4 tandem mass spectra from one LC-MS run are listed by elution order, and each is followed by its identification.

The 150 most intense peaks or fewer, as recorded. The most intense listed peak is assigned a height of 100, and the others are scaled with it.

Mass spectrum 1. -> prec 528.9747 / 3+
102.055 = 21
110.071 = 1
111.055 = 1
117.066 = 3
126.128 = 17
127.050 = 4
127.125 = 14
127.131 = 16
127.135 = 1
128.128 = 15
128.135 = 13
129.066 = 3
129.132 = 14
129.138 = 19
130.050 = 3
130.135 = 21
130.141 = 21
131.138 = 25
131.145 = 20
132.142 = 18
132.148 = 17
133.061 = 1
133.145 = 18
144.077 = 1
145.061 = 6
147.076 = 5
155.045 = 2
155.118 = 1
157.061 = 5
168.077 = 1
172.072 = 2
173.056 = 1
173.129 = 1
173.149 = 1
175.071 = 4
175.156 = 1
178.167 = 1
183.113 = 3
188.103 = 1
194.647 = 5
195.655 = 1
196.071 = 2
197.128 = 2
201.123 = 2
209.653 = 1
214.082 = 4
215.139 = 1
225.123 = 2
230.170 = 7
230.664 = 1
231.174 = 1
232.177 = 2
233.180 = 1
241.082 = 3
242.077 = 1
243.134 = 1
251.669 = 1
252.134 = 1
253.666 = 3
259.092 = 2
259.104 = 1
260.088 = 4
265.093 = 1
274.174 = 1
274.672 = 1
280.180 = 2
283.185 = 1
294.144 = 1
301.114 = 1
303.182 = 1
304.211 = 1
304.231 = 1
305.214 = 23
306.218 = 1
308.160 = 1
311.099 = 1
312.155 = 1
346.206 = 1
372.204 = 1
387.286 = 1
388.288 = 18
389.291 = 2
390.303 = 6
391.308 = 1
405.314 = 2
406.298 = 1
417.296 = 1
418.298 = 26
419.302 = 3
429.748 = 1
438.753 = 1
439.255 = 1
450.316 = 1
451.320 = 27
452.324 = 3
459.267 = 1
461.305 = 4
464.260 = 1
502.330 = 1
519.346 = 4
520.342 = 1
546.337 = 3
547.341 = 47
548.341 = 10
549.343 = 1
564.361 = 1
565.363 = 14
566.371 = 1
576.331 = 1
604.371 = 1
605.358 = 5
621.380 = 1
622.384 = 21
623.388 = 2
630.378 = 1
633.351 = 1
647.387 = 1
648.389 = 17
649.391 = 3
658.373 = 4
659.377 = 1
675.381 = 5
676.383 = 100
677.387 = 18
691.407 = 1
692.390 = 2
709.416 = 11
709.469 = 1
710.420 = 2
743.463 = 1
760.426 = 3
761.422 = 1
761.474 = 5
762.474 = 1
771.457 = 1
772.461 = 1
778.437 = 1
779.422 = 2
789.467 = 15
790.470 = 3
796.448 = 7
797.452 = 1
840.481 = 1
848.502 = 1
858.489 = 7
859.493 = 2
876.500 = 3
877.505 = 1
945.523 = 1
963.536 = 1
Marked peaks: y1 (451.320) | y2 (565.363) | y2^2+ (283.185) | y3 (622.384) | y4 (709.416) | y5 (796.448) | b1 (418.298) | b2 (547.341) | b3 (676.383) | b4 (789.467) | b5 (876.500) | b6 (963.536) | y2-NH3^2+ (274.672) | y3-H2O (604.371) | y3-NH3 (605.358) | y3-NH3^2+ (303.182) | y4-H2O (691.407) | y4-NH3 (692.390) | y4-H2O^2+ (346.206) | y5-H2O (778.437) | y5-NH3 (779.422) | b3-H2O (658.373) | b4-H2O (771.457) | b5-H2O (858.489) | b6-H2O (945.523) | a1 (390.303) | a2 (519.346) | a3 (648.389) | a4 (761.474) | a5 (848.502) | int. SG-CO (117.066) | int. SG-H2O (127.050) | int. GN-CO (144.077) | int. SG (145.061) | int. SS-CO (147.076) | int. SS-H2O (157.061) | int. GN (172.072) | int. LS-CO (173.129) | int. SS (175.071) | int. LS-H2O (183.113) | int. LS (201.123) | int. EL-CO (215.139) | int. EL-H2O (225.123) | int. EE-H2O (241.082) | int. EL (243.134) | int. EE (259.092) | int. SGN (259.104) | Imm-E (102.055) | intact tag (305.214) | reporter ion (126.128) | reporter ion (127.125) | reporter ion (127.131) | reporter ion (127.135) | reporter ion (128.128) | reporter ion (128.135) | reporter ion (129.132) | reporter ion (129.138) | reporter ion (130.135) | reporter ion (130.141) | reporter ion (131.138) | reporter ion (131.145) | reporter ion (132.142) | reporter ion (132.148) | reporter ion (133.145) | intact tag isotope (306.218) | a1 isotope (391.308) | b1 isotope (419.302) | y1 isotope (452.324) | b2 isotope (548.341) | b2 2nd isotope (549.343) | y2 isotope (566.371) | y3 isotope (623.388) | a3 isotope (649.391) | b3-H2O isotope (659.377) | b3 isotope (677.387) | y4 isotope (710.420) | a4 isotope (762.474) | b4-H2O isotope (772.461) | b4 isotope (790.470) | y5 isotope (797.452) | b5-H2O isotope (859.493) | b5 isotope (877.505)
Hits:
1. [TMTpro]-LEELSSGNK[TMTpro] - 99%

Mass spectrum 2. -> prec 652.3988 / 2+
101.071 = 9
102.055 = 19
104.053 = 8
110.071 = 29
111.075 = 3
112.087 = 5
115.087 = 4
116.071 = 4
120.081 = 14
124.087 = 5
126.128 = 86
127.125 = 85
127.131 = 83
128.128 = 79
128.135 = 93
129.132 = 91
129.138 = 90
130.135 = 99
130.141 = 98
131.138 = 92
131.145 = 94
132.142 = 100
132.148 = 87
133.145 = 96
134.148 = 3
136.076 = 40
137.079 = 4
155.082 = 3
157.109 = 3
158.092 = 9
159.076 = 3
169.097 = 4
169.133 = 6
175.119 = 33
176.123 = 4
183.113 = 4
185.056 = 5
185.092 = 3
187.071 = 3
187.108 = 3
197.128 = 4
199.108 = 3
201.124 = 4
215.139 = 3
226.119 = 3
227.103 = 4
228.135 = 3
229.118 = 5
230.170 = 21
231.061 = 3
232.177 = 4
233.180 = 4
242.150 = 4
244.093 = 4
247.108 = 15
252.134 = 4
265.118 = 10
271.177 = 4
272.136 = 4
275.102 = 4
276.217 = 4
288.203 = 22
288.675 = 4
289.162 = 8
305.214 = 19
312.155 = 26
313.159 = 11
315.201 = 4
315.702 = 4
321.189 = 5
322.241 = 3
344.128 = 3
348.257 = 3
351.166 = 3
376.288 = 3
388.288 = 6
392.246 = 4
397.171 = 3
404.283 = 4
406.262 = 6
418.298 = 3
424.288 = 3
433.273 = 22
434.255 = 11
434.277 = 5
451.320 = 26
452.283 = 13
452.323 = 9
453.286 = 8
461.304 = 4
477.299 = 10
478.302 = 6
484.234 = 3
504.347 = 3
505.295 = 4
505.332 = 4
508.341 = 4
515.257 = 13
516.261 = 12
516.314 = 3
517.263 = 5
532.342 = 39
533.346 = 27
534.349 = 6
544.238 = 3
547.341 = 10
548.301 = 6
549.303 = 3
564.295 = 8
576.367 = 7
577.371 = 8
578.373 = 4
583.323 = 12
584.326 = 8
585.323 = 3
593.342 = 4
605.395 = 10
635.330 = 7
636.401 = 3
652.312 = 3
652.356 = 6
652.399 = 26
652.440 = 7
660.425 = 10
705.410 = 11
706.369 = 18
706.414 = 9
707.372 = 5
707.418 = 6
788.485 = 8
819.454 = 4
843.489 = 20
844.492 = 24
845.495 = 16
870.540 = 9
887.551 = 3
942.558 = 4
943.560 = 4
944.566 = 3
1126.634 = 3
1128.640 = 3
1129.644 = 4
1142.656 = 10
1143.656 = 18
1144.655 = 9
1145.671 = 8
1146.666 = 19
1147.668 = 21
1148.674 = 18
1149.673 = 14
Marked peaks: y1 (175.119) | y2 (288.203) | y4 (516.314) | y7 (870.540) | b1 (434.255) | b2 (547.341) | b3 (660.425) | b4 (788.485) | b5 (887.551) | y1-H2O (157.109) | y1-NH3 (158.092) | y2-NH3 (271.177) | a1 (406.262) | prec^2+ (652.399) | Imm-Q (101.071) | Imm-E (102.055) | Imm-R-NH3 (112.087) | intact tag (305.214) | reporter ion (126.128) | reporter ion (127.125) | reporter ion (127.131) | reporter ion (128.128) | reporter ion (128.135) | reporter ion (129.132) | reporter ion (129.138) | reporter ion (130.135) | reporter ion (130.141) | reporter ion (131.138) | reporter ion (131.145) | reporter ion (132.142) | reporter ion (132.148) | reporter ion (133.145) | reporter ion (134.148) | y1 isotope (176.123)
Hits:
1. [TMTpro]-ELLQVELR - 90%

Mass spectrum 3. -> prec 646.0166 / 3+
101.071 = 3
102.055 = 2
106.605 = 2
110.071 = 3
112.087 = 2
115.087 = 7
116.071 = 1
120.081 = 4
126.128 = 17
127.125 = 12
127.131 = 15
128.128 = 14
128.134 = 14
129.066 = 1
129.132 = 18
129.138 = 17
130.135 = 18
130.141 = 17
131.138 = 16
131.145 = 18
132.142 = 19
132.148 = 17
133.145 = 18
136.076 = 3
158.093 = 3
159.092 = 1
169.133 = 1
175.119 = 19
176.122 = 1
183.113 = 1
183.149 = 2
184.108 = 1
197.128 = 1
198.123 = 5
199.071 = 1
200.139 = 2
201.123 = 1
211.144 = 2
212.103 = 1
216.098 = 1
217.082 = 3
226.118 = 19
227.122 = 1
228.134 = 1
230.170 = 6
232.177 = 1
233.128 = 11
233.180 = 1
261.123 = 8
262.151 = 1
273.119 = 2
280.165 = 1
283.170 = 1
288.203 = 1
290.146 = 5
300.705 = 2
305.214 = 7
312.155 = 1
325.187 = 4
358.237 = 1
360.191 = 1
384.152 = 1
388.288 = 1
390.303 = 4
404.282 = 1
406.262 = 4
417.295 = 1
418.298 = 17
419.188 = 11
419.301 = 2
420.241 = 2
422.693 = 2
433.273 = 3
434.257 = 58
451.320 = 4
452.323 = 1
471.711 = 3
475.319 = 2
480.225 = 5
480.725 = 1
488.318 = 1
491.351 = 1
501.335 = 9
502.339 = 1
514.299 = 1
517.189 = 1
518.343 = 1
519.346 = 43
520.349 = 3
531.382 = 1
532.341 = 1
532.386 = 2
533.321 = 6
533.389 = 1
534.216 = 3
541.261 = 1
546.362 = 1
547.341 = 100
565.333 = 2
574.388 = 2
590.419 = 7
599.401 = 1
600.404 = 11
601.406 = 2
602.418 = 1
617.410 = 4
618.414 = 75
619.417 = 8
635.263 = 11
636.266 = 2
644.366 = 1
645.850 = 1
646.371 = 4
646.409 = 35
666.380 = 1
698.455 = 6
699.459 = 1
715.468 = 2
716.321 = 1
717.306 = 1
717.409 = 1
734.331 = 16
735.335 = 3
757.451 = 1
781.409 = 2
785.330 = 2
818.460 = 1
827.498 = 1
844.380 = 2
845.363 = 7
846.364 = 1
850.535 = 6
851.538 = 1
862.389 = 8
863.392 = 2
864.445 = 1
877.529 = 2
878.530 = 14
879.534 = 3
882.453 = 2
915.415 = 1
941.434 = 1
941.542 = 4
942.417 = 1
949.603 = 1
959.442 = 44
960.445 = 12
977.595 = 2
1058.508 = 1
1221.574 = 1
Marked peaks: y1 (175.119) | y2 (290.146) | y3 (419.188) | y4 (534.216) | y5 (635.263) | y6 (734.331) | y7 (862.389) | y8 (959.442) | y8^2+ (480.225) | y9 (1058.508) | y10 (1221.574) | b1 (418.298) | b2 (519.346) | b3 (618.414) | b4 (715.468) | b5 (878.530) | b6 (977.595) | y1-NH3 (158.093) | y2-NH3 (273.119) | y4-NH3 (517.189) | y6-H2O (716.321) | y6-NH3 (717.306) | y7-H2O (844.380) | y7-NH3 (845.363) | y7-H2O^2+ (422.693) | y8-H2O (941.434) | y8-NH3 (942.417) | y8-NH3^2+ (471.711) | b2-H2O (501.335) | b3-H2O (600.404) | a1 (390.303) | a2 (491.351) | a3 (590.419) | a5 (850.535) | a6 (949.603) | int. VP-CO (169.133) | int. TV-H2O (183.113) | int. VP (197.128) | int. PQ-CO (198.123) | int. TD-H2O (199.071) | int. QV-CO (200.139) | int. TV (201.123) | int. TD (217.082) | int. PQ (226.118) | int. QV (228.134) | int. PY-CO (233.128) | int. PY (261.123) | int. VPQ (325.187) | int. VPY (360.191) | int. PQVTD (541.261) | Imm-Q (101.071) | Imm-E (102.055) | Imm-R-NH3 (112.087) | Imm-Y (136.076) | intact tag (305.214) | reporter ion (126.128) | reporter ion (127.125) | reporter ion (127.131) | reporter ion (128.128) | reporter ion (128.134) | reporter ion (129.132) | reporter ion (129.138) | reporter ion (130.135) | reporter ion (130.141) | reporter ion (131.138) | reporter ion (131.145) | reporter ion (132.142) | reporter ion (132.148) | reporter ion (133.145) | y1 isotope (176.122) | int. PQ isotope (227.122) | b1 isotope (419.301) | y8^2+ isotope (480.725) | b2-H2O isotope (502.339) | b2 isotope (520.349) | b3-H2O isotope (601.406) | b3 isotope (619.417) | y5 isotope (636.266) | y6 isotope (735.335) | y7-NH3 isotope (846.364) | a5 isotope (851.538) | y7 isotope (863.392) | b5 isotope (879.534) | y8 isotope (960.445)
Hits:
1. [TMTpro]-LTVPYVPQVTDEDR - 99%

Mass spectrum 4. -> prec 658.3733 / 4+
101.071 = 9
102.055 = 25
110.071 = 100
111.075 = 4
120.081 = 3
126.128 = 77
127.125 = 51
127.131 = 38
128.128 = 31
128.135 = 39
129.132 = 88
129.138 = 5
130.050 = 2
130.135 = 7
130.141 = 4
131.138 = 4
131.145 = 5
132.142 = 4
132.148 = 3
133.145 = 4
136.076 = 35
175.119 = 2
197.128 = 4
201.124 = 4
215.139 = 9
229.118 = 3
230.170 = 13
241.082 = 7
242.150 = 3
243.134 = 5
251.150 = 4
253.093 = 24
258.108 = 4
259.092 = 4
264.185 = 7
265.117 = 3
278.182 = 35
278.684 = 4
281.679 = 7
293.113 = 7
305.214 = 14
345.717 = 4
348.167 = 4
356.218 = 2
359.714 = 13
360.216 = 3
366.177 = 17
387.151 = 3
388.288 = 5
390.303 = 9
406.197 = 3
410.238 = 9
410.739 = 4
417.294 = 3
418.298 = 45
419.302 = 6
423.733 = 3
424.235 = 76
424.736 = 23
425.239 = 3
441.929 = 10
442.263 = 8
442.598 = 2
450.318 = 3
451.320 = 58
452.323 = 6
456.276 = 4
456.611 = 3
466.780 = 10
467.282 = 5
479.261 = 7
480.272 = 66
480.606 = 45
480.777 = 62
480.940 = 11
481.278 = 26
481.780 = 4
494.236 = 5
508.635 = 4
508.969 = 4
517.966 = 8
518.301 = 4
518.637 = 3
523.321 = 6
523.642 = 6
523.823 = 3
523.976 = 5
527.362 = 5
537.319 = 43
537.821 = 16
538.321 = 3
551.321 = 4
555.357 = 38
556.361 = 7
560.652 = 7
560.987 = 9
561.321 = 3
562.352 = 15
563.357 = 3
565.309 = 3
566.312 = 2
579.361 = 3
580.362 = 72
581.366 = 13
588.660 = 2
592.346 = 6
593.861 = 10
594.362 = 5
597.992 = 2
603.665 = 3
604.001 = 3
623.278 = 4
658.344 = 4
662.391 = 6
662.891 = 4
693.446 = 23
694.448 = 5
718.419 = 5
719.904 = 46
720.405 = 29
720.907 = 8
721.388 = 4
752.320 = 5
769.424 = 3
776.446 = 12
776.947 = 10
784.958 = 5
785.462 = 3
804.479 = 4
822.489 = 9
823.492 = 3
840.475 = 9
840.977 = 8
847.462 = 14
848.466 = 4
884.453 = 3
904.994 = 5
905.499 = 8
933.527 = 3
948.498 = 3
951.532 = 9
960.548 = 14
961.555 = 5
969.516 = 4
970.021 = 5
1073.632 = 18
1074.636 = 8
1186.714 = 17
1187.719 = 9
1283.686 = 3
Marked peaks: y1 (451.320) | y2 (580.362) | y3 (693.446) | y4 (822.489) | y5 (951.532) | b1 (418.298) | b2 (555.357) | b2^2+ (278.182) | b3 (718.419) | b3^2+ (359.714) | b4 (847.462) | b4^2+ (424.235) | b5 (960.548) | b6 (1073.632) | b6^2+ (537.319) | b7 (1186.714) | b7^2+ (593.861) | b8^2+ (662.391) | b8^3+ (441.929) | b9^2+ (719.904) | b9^3+ (480.272) | b10^2+ (776.446) | b10^3+ (517.966) | b11^2+ (840.475) | b11^3+ (560.652) | b12^2+ (904.994) | b12^3+ (603.665) | b13^2+ (969.516) | y2-H2O (562.352) | y2-H2O^2+ (281.679) | y4-H2O (804.479) | y5-H2O (933.527) | a1 (390.303) | a2 (527.362) | int. DL-CO (201.124) | int. EI-CO (215.139) | int. DL (229.118) | int. EE-H2O (241.082) | int. LQ (242.150) | int. EI (243.134) | int. IH (251.150) | int. HD (253.093) | int. QE (258.108) | int. EE (259.092) | int. YE-CO (265.117) | int. YE (293.113) | int. EIL (356.218) | int. IHD (366.177) | int. QEE (387.151) | int. YEI (406.197) | int. LIHD (479.261) | int. HDLQ (494.236) | Imm-Q (101.071) | Imm-E (102.055) | Imm-H (110.071) | Imm-Y (136.076) | intact tag (305.214) | reporter ion (126.128) | reporter ion (127.125) | reporter ion (127.131) | reporter ion (128.128) | reporter ion (128.135) | reporter ion (129.132) | reporter ion (129.138) | reporter ion (130.135) | reporter ion (130.141) | reporter ion (131.138) | reporter ion (131.145) | reporter ion (132.142) | reporter ion (132.148) | reporter ion (133.145) | Imm-H isotope (111.075) | b2^2+ isotope (278.684) | b3^2+ isotope (360.216) | b1 isotope (419.302) | b4^2+ isotope (424.736) | b4^2+ 2nd isotope (425.239) | b8^3+ isotope (442.263) | b8^3+ 2nd isotope (442.598) | y1 isotope (452.323) | b9^3+ isotope (480.606) | b9^3+ 2nd isotope (480.940) | b10^3+ isotope (518.301) | b10^3+ 2nd isotope (518.637) | b6^2+ isotope (537.821) | b6^2+ 2nd isotope (538.321) | b2 isotope (556.361) | b11^3+ isotope (560.987) | b11^3+ 2nd isotope (561.321) | y2-H2O isotope (563.357) | y2 isotope (581.366) | b7^2+ isotope (594.362) | b12^3+ isotope (604.001) | b8^2+ isotope (662.891) | y3 isotope (694.448) | b9^2+ isotope (720.405) | b9^2+ 2nd isotope (720.907) | b10^2+ isotope (776.947) | y4 isotope (823.492) | b11^2+ isotope (840.977) | b4 isotope (848.466) | b12^2+ isotope (905.499) | b5 isotope (961.555) | b13^2+ isotope (970.021) | b6 isotope (1074.636) | b7 isotope (1187.719)
Hits:
1. [TMTpro]-IHYEILIHDLQEEIEK[TMTpro] - 99%

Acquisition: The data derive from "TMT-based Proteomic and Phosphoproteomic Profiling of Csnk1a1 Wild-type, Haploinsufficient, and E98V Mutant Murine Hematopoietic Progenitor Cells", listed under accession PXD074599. Origin (species): Mus musculus. SDS lysis, PAC/SP3 Lys-C/trypsin digestion, TMTpro 16-plex labelling and pooling, Ti-IMAC phosphoenrichment, high-pH fractionation (46 proteome or 12 phospho fractions), Evosep One 60 SPD, Orbitrap Exploris 480 positive Top10 DDA with HCD. The sample: material: hematopoietic progenitor cells; extract: total proteome; mixed genotypes: Csnk1a1 wild type, heterozygous floxed, haploinsufficient, E98V mutant; fraction: 28. Digestion: trypsin. Acquired on Orbitrap Exploris 480 with HCD.